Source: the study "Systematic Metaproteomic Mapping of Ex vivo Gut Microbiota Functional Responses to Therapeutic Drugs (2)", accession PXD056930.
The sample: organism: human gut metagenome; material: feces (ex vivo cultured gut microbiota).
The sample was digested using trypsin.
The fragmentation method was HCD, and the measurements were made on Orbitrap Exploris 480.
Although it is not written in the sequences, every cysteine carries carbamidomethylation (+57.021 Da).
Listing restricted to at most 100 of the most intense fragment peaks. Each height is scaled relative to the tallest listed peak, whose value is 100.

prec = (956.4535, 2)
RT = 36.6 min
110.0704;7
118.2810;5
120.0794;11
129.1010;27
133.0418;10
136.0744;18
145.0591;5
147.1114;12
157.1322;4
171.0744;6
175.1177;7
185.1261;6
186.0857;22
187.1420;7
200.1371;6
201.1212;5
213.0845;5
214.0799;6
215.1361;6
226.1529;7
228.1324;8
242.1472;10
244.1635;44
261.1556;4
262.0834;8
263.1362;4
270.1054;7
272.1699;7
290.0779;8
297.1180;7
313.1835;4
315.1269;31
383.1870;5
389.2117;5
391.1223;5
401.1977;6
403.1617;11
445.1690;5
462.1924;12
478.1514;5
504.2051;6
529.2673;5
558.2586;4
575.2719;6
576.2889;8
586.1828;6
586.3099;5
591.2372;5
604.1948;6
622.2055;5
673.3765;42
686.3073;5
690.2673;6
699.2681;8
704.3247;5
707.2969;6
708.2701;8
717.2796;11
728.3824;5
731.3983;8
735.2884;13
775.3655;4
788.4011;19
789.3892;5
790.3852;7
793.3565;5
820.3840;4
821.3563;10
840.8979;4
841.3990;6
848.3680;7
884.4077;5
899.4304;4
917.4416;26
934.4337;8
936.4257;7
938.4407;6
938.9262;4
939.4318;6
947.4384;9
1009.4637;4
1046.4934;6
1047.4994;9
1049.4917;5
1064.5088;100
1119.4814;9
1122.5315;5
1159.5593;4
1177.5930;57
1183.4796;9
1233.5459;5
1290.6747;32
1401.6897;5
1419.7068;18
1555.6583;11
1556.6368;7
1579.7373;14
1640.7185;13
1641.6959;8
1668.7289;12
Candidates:
* GSSTCELIFEDCRIPK [99%]
Molecular formula: C80H130N22O28S2
Theoretical neutral mass: 1910.8866 Da
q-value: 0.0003
Annotated peaks: 120.0794 = F immonium, 129.1010 = y1-H2O+, 133.0418 = C(cam) immonium, 145.0591 = b2+, 147.1114 = y1+, 214.0799 = b3-H2O+, 226.1529 = y2-H2O+, 244.1635 = y2+, 261.1556 = internal IF, 262.0834 = internal TC, 290.0779 = internal CE, 315.1269 = b4-H2O+, 391.1223 = internal TCE, 403.1617 = internal CEL, 504.2051 = internal TCEL, 604.1948 = b6-H2O+, 622.2055 = b6+, 673.3765 = y5+, 707.2969 = a7+, 717.2796 = b7-H2O+, 735.2884 = b7+, 788.4011 = y6+, 790.3852 = y12++, 820.3840 = a8+, 840.8979 = y13++, 841.3990 = y13++ M+1, 848.3680 = b8+, 884.4077 = y14++, 899.4304 = y7-H2O+, 917.4416 = y7+, 947.4384 = precursor-H2O++, 1046.4934 = y8-H2O+, 1047.4994 = y8-NH3+, 1064.5088 = y8+, 1177.5930 = y9+, 1290.6747 = y10+, 1401.6897 = y11-H2O+, 1419.7068 = y11+, 1555.6583 = b13+, 1579.7373 = y12+, 1640.7185 = a14+, 1668.7289 = b14+